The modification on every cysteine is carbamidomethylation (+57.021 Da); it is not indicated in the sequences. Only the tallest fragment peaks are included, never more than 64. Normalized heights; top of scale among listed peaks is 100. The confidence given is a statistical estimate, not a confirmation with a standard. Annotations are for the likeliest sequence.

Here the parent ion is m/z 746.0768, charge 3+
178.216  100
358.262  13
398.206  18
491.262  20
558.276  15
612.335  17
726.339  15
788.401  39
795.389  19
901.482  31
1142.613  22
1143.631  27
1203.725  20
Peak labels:
y6+: 788.401
y7+: 901.482
y10+: 1142.613
b9++: 491.262
Top hit: SQEGRPVQVIGALIGK[+114.0429]QEGR (confidence 60%)

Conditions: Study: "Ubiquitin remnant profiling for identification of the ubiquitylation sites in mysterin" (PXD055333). The sample material stems from Homo sapiens. Sample details: strain: HEK293T; material: cells; genotype: mysterin RING finger mutant (H4014N) overexpression; extract: K-ε-GG ubiquitin remnant peptide enrichment. Digested with trypsin. Fragmentation: HCD; instrument: Orbitrap Fusion Lumos.